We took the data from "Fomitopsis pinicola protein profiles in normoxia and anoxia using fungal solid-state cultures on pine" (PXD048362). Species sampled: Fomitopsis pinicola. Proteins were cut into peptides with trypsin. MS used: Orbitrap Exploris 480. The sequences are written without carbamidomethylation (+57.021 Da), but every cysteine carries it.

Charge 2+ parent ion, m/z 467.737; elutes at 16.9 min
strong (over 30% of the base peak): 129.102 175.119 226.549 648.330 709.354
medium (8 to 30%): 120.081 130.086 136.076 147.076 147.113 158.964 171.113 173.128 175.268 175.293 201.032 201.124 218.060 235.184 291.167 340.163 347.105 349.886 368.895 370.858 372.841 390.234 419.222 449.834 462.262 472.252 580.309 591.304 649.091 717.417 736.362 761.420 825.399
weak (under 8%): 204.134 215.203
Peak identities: 147.113 is y1 +K | 204.134 is y2 +G | 291.167 is y3 +S | 390.234 is y4 +V | 717.417 is y7 +EVV | 218.060 is b2 +GC | 347.105 is b3 +E | 129.102 is y1-18 | 130.086 is y1-17
Peptide call: GCEVVVSGK
Certainty: very strong
Other candidates: none
Mods: only the fixed ones
Share of listed intensity explained: 25%
Measured neutral mass: 933.459 Da